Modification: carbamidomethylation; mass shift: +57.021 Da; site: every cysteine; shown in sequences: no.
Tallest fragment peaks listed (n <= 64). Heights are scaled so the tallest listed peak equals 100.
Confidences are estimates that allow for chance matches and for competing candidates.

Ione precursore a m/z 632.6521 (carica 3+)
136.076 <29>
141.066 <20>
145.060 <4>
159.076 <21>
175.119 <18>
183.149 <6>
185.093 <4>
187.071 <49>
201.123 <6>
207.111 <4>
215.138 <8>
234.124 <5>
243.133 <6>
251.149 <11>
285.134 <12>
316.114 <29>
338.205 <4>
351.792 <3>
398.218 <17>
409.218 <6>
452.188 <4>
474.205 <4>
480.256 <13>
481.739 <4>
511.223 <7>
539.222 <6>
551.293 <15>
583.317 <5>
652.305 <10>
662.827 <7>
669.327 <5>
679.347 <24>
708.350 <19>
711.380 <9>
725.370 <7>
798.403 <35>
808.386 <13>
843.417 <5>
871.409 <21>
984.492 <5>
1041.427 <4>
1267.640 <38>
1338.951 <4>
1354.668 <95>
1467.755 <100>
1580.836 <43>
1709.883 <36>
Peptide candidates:
  GEELLSPLNLEQAAYAR plus a sodium ion in place of a proton (+21.982 Da), site not determined (very likely)
Protein match: Unconventional myosin-Ic (Myo1c, Q63355)
Location: 343-359
Protein's organism: Rattus norvegicus
Precursor neutral mass: 1894.934 Da
Peaks accounted for: 136.08: immonium Y, 159.08: a2+, 175.12: y1+, 185.09: int. SP, 187.07: b2+, 201.12: int. LS, 215.14: int. EL-CO, 243.13: int. EL, 316.11: b3+, 409.22: y3+, 480.26: y4+, 551.29: y5+, 669.33: y12-NH3++, 679.35: y6+, 708.35: b7-H2O+, 725.37: y13-H2O++, 1267.64: y11+, 1354.67: y12+, 1467.76: y13+, 1580.84: y14+, 1709.88: y15+

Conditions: Sample from Rattus norvegicus. Proteins were subjected to digestion with trypsin. The mass spectrometer was Q Exactive. Fragment peaks have been charge-reduced to 1+ wherever their charge could be determined.